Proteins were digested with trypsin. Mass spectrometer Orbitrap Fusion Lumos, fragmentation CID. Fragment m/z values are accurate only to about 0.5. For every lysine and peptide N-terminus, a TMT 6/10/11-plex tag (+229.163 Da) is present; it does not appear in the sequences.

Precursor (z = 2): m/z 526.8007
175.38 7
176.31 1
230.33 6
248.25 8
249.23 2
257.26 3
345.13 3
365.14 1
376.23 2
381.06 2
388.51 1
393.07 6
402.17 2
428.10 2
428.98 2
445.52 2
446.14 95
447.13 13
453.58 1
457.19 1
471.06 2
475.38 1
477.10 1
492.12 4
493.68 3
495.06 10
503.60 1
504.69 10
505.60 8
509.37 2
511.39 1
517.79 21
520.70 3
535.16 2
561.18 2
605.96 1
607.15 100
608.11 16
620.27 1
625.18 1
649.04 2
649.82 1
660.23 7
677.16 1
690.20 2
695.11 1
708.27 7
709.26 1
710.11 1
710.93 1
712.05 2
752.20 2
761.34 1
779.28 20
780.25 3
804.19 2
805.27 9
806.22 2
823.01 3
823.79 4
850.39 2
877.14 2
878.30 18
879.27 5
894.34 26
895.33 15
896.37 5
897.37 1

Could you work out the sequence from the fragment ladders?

With a charge of 2+, the precursor at m/z 526.8007 amounts to 1051.587 Da as a neutral molecule.

y series | from C-terminus | start H2O + H+ (19.018):
y ion 345.13: +326.11 = maybe Y + Y
y ion 446.14: +101.01 = T
y ion 561.18: +115.04 = D
y ion 660.23: +99.05 = V
Spacing between the final y ion and MH+: 392.36 = Y with the terminal +229.16

Series: b; read from: N-terminus; start: a proton (1.007):
b1 393.07: +392.06 = Y with the terminal +229.16
b2 492.12: +99.05 = V
b3 607.15: +115.03 = D
b4 708.27: +101.12 = T
b5 779.28: +71.01 = A
b6 878.30: +99.02 = V
Subtracting water and the last b ion from MH+: 156.28 = R

Answer: the peptide is YVDTAVR, with calculated mass 1051.586 Da.

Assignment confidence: 99%
What each peak is: 345.13 = y3+ | 446.14 = y4+ | 561.18 = y5+ | 660.23 = y6+ | 393.07 = b1+ | 492.12 = b2+ | 607.15 = b3+ | 708.27 = b4+ | 779.28 = b5+ | 878.30 = b6+ | 517.79 = precursor-H2O++ | 447.13 = y4+ iso1 | 608.11 = b3+ iso1 | 709.26 = b4+ iso1 | 780.25 = b5+ iso1 | 879.27 = b6+ iso1